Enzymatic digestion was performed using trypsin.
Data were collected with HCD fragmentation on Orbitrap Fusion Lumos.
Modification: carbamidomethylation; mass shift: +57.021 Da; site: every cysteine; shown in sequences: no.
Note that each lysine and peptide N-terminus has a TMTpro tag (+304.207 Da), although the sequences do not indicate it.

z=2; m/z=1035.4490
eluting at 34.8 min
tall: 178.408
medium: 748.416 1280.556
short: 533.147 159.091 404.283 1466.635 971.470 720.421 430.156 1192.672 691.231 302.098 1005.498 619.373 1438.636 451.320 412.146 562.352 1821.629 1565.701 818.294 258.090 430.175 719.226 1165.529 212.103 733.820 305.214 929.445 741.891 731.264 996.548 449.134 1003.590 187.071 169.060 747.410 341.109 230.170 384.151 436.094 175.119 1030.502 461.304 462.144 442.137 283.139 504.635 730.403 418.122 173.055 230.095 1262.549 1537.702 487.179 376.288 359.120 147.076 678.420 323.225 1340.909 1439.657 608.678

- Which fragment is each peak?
  y2 147.076
b1 404.283
b2 461.304
b3 562.352
b4 619.373
b5 748.416
b7 1005.498
b8 1165.529
b9 1280.556
b10 1466.635
b11 1565.701
y5-H2O 430.156
y6-H2O 487.179
b5-H2O 730.403
b9-H2O 1262.549
a1 376.288
a5 720.421
a10 1438.636
a11 1537.702
int. GDE 302.098
int. GDEG 359.120
int. PCC 418.122
int. CCD 436.094
int. CDW 462.144
int. PCCD 533.147
int. PCCDW 719.226
int. PCCDWV 818.294
immonium W 159.091
tag ion 305.214

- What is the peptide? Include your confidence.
  VGTGEPCCDWVGDEGAG
Chance of being right: 0.99
Alternatives: -

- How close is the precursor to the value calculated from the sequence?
  Error +2.1 ppm vs. calculated m/z 1035.4468.

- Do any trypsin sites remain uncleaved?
  None present.